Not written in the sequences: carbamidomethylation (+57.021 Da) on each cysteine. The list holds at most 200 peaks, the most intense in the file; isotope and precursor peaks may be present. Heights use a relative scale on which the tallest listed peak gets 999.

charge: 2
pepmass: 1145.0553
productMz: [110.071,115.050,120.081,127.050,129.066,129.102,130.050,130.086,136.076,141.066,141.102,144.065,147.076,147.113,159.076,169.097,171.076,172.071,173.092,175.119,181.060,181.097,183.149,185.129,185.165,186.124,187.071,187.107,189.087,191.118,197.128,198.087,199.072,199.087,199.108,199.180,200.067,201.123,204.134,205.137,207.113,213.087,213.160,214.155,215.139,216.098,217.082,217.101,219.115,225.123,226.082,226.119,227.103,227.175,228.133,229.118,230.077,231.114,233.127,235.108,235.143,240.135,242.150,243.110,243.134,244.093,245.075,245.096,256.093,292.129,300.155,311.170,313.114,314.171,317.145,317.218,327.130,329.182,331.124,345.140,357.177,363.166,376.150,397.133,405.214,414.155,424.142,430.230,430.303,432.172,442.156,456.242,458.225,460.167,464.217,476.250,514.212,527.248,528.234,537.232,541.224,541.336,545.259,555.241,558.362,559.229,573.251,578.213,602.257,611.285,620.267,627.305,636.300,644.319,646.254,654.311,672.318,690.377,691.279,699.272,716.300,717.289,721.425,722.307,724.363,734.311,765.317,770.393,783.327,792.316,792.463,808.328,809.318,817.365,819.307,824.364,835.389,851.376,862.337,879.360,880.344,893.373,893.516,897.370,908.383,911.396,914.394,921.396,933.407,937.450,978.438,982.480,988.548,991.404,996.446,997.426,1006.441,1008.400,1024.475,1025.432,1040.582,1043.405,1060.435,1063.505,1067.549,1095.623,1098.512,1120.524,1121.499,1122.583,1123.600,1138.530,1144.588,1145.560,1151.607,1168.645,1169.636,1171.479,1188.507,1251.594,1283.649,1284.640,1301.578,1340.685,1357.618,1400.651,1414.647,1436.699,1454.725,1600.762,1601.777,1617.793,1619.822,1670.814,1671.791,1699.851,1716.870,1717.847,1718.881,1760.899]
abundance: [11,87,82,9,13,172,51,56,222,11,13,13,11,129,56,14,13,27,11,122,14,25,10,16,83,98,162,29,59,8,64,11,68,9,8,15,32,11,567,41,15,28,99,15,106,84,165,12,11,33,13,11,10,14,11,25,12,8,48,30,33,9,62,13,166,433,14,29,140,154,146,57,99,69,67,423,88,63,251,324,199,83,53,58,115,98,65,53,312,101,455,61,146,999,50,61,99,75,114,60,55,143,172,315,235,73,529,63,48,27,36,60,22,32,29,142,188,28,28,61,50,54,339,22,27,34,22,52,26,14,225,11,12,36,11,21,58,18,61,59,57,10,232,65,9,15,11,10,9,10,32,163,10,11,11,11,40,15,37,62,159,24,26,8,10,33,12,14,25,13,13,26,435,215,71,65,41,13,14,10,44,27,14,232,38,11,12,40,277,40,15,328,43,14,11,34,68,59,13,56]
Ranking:
* DTGGEIVYNGDQFTAYQLLGK	very high
Mods: none; Elemental formula: C102H153N25O35; Precursor error: -0.0 ppm; Bonds covered: 18 of 20; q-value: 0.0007; Order not fixed by the main ion series: D1-T2
What each peak is:
115.05 internal-GG
120.08 imm. F
129.10 y1-H2O
130.09 y1-NH3
136.08 imm. Y
141.07 internal-TG-H2O
147.11 y1
159.08 internal-TG
172.07 internal-NG
173.09 internal-TA
185.17 internal-IV-CO
186.12 y2-H2O
187.07 internal-GE
187.11 y2-NH3
189.09 a2
198.09 internal-TGG-H2O
199.07 b2-H2O
199.18 internal-LL-CO
204.13 y2
205.14 y2 iso1
207.11 internal-AY-CO
213.16 internal-IV
214.16 internal-QL-CO
215.14 internal-EI-CO
216.10 internal-TGG
217.08 b2
217.10 internal-TGG iso1
225.12 internal-EI-H2O
227.18 internal-LL
235.11 internal-AY
242.15 internal-QL
243.13 internal-EI
244.09 internal-DQ
245.10 internal-DQ iso1
256.09 b3-H2O
292.13 internal-YQ
300.16 internal-GEI
313.11 b4-H2O
317.22 y3
331.12 b4
345.14 internal-TGGE
357.18 internal-GGEI
363.17 internal-AYQ
405.21 internal-YQL
430.30 y4
432.17 a5
442.16 b5-H2O
460.17 b5
464.22 internal-TAYQ
476.25 internal-AYQL
541.34 y5-NH3
545.26 a6
555.24 b6-H2O
558.36 y5
573.25 b6
654.31 b7-H2O
672.32 b7
721.43 y6
792.46 y7
817.37 b8-H2O
835.39 b8
893.52 y8
1006.44 b10
1040.58 y9
1151.61 y10-NH3
1168.65 y10
1340.69 y12
1454.73 y13
1600.76 y14-NH3
1601.78 y14-NH3 iso1
1617.79 y14
1716.87 y15

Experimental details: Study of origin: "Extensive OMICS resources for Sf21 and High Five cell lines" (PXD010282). Species listed for the study: Spodoptera frugiperda and Trichoplusia ni. Digest: trypsin. Multiply charged fragments may be listed at their singly charged m/z, since the data were charge-deconvoluted.